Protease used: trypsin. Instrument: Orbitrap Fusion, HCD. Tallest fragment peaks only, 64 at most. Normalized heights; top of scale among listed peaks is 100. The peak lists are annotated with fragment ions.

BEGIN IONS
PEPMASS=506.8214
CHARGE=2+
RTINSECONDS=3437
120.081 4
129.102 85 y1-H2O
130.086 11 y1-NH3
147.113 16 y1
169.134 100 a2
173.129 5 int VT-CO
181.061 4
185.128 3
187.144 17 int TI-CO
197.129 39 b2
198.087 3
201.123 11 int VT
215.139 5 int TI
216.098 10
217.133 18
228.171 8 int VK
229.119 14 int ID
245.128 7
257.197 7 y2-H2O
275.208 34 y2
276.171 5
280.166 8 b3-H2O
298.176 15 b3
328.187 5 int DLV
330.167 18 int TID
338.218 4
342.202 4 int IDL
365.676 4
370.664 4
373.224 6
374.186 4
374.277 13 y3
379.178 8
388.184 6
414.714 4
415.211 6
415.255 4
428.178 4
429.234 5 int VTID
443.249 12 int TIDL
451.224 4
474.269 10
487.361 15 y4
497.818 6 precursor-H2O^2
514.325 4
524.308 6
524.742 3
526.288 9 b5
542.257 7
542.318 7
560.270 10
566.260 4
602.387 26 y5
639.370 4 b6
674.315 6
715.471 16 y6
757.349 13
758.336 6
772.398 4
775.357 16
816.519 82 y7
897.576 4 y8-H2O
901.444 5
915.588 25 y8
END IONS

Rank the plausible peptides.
{"PVTIDLVKK": "99%"}

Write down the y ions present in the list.
y1, y2, y3, y4, y5, y6, y7 and y8.

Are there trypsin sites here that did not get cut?
The count is 1, after K8.